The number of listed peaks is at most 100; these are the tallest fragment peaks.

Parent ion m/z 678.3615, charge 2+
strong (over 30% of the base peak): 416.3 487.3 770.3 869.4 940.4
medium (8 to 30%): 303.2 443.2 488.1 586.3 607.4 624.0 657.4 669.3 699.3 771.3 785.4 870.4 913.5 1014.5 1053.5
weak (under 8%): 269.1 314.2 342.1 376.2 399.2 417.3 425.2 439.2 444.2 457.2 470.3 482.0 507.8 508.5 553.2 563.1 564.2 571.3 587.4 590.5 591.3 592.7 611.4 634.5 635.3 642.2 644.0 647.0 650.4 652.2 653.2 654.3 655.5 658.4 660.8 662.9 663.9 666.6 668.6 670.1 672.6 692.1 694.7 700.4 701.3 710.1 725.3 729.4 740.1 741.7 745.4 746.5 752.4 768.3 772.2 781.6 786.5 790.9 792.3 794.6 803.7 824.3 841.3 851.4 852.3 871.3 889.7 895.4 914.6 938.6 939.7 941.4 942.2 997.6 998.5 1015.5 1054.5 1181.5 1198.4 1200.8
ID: C(+125.05)LTQQAVALQR - confident, 99%
Modifications: N-ethylmaleimide on C1 | Monoisotopic mass: 1354.7027 Da | Mass error: +4.2 ppm | Share of listed intensity explained: 80% | Backbone bonds with an ion: 9 of 10 | Protein: Clustered mitochondria protein homolog (Cluh, Q5SW19) | Protein positions: 1198-1208 | Order not fixed by the main ion series: C1-L2
What each peak is:
303.2 → y2
416.3 → y3
487.3 → y4
586.3 → y5
657.4 → y6
785.4 → y7
913.5 → y8
1014.5 → y9
507.8 → y9 2+
342.1 → b2
443.2 → b3
571.3 → b4
699.3 → b5
770.3 → b6
869.4 → b7
940.4 → b8
1053.5 → b9
1181.5 → b10
425.2 → b3-H2O
553.2 → b4-H2O
852.3 → b7-NH3
314.2 → a2
669.3 → prec-H2O 2+
417.3 → y3 isotope
444.2 → b3 isotope
488.1 → y4 isotope
587.4 → y5 isotope
658.4 → y6 isotope
700.4 → b5 isotope
771.3 → b6 isotope
786.5 → y7 isotope
870.4 → b7 isotope
914.6 → y8 isotope
941.4 → b8 isotope
1015.5 → y9 isotope
1054.5 → b9 isotope

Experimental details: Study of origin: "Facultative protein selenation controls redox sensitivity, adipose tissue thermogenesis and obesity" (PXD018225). Material from Mus musculus was analysed. Proteolysis: trypsin. MS/MS on LTQ Orbitrap Velos, fragmentation by CID. The fragment scans are low resolution (about ±0.5 m/z).